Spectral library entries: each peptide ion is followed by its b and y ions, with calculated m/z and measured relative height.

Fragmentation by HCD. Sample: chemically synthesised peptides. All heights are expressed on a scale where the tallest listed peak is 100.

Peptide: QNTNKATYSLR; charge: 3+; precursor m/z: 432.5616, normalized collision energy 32
    (175.1190, 38) = y(1)
    (243.1088, 3) = b(2)
    (269.6528, 4) = y(4)^2+
    (288.2030, 17) = y(2)
    (375.2350, 100) = y(3)
    (419.7427, 7) = y(7)^2+
    (476.7642, 4) = y(8)^2+
    (527.2880, 6) = y(9)^2+
    (538.2984, 94) = y(4)
    (584.3094, 4) = y(10)^2+
    (639.3461, 100) = y(5)
    (710.3832, 56) = y(6)
    (838.4781, 9) = y(7)

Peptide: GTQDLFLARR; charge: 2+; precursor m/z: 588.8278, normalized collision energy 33
    (159.0764, 6) = b(2)
    (175.1190, 32) = y(1)
    (287.1350, 2) = b(3)
    (331.2201, 2) = y(2)
    (331.7085, 4) = y(5)^2+
    (388.2505, 100) = y(6)^2+
    (402.1619, 10) = b(4)
    (402.2572, 4) = y(3)
    (445.7640, 6) = y(7)^2+
    (501.7720, 2) = b(9)^2+
    (509.7932, 12) = y(8)^2+
    (515.2460, 4) = b(5)
    (515.3412, 6) = y(4)
    (560.3171, 6) = y(9)^2+
    (662.3144, 1) = b(6)
    (662.4097, 8) = y(5)
    (846.4356, 1) = b(8)
    (890.5207, 5) = y(7)
    (1002.5367, 13) = b(9)
    (1018.5792, 1) = y(8)

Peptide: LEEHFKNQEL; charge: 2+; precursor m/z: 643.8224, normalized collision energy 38
    (132.1019, 30) = y(1)
    (243.1339, 100) = b(2)
    (449.7245, 10) = b(7)^2+
    (458.2378, 25) = y(7)^2+
    (503.2460, 3) = y(4)
    (509.2354, 52) = b(4)
    (513.7538, 7) = b(8)^2+
    (578.2751, 4) = b(9)^2+
    (587.2804, 4) = y(9)^2+
    (631.3409, 19) = y(5)
    (656.3038, 43) = b(5)
    (778.4094, 16) = y(6)
    (784.3988, 22) = b(6)
    (898.4418, 16) = b(7)
    (915.4683, 13) = y(7)

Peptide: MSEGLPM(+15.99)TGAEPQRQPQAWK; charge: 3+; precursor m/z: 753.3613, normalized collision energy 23
    (219.0798, 5) = b(2)
    (348.1224, 2) = b(3)
    (405.1439, 4) = b(4)
    (518.2279, 15) = b(5)
    (569.8094, 2) = y(9)^2+
    (698.3600, 2) = y(12)^2+
    (748.8839, 2) = y(13)^2+
    (822.4016, 2) = y(14)^2+
    (870.9279, 100) = y(15)^2+
    (927.4700, 3) = y(16)^2+
    (955.9807, 12) = y(17)^2+
    (1020.5020, 9) = y(18)^2+
    (1056.4855, 1) = b(19)^2+
    (1064.0181, 8) = y(19)^2+

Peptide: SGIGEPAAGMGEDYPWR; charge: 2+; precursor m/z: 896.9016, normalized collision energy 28
    (175.1190, 5) = y(1)
    (258.1448, 10) = b(3)
    (315.1663, 8) = b(4)
    (361.1983, 1) = y(2)
    (444.2089, 24) = b(5)
    (458.2510, 14) = y(3)
    (541.2617, 1) = b(6)
    (591.2559, 1) = y(10)^2+
    (612.2988, 6) = b(7)
    (621.3143, 24) = y(4)
    (675.3008, 72) = y(12)^2+
    (683.3359, 10) = b(8)
    (736.3413, 5) = y(5)
    (740.3574, 2) = b(9)
    (824.8748, 1) = y(15)^2+
    (853.3856, 3) = y(16)^2+
    (865.3839, 4) = y(6)
    (871.3978, 4) = b(10)
    (922.4053, 21) = y(7)
    (1053.4458, 8) = y(8)
    (1110.4673, 35) = y(9)
    (1181.5044, 22) = y(10)
    (1252.5415, 7) = y(11)
    (1335.5521, 1) = b(14)
    (1349.5942, 100) = y(12)
    (1478.6368, 1) = y(13)
    (1535.6583, 6) = y(14)

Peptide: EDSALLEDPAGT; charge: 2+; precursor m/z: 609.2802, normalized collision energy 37
    (120.0655, 82) = y(1)
    (177.0870, 49) = y(2)
    (245.0768, 48) = b(2)
    (332.1089, 33) = b(3)
    (345.1768, 100) = y(4)
    (403.1460, 41) = b(4)
    (460.2038, 18) = y(5)
    (516.2300, 41) = b(5)
    (629.3141, 14) = b(6)
    (702.3304, 7) = y(7)
    (873.3836, 9) = b(8)

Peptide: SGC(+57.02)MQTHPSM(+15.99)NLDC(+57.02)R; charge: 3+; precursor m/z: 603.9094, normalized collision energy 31
    (145.0608, 35) = b(2)
    (175.1190, 3) = y(1)
    (305.0914, 69) = b(3)
    (335.1496, 98) = y(2)
    (436.1319, 3) = b(4)
    (450.1765, 21) = y(3)
    (450.1786, 21) = b(8)^2+
    (504.7155, 48) = y(8)^2+
    (563.2606, 5) = y(4)
    (573.2449, 28) = y(9)^2+
    (623.7688, 24) = y(10)^2+
    (677.3035, 16) = y(5)
    (687.7981, 36) = y(11)^2+
    (753.3183, 100) = y(12)^2+
    (802.2971, 4) = b(7)
    (824.3389, 9) = y(6)
    (833.3337, 31) = y(13)^2+
    (911.3710, 9) = y(7)
    (1008.4237, 100) = y(8)

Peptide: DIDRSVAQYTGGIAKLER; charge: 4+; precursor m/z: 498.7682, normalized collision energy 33
    (175.1190, 21) = y(1)
    (229.1183, 17) = b(2)
    (273.1739, 2) = y(4)^2+
    (294.1428, 4) = b(5)^2+
    (304.1616, 8) = y(2)
    (308.6925, 9) = y(5)^2+
    (315.5223, 2) = y(9)^3+
    (343.6770, 3) = b(6)^2+
    (365.2345, 5) = y(6)^2+
    (369.8767, 1) = y(10)^3+
    (379.1956, 6) = b(7)^2+
    (393.7452, 16) = y(7)^2+
    (417.2456, 25) = y(3)
    (422.2560, 63) = y(8)^2+
    (472.7798, 100) = y(9)^2+
    (500.2463, 8) = b(4)
    (545.3406, 28) = y(4)
    (550.3091, 6) = y(15)^3+
    (554.3115, 80) = y(10)^2+
    (587.2784, 37) = b(5)
    (588.6515, 44) = y(16)^3+
    (616.3777, 61) = y(5)
    (618.3408, 14) = y(11)^2+
    (653.8593, 11) = y(12)^2+
    (686.3468, 55) = b(6)
    (729.4617, 5) = y(6)
    (757.3839, 43) = b(7)
    (786.4832, 14) = y(7)
    (843.5047, 50) = y(8)
    (885.4424, 24) = b(8)
    (944.5524, 29) = y(9)
    (1107.6157, 8) = y(10)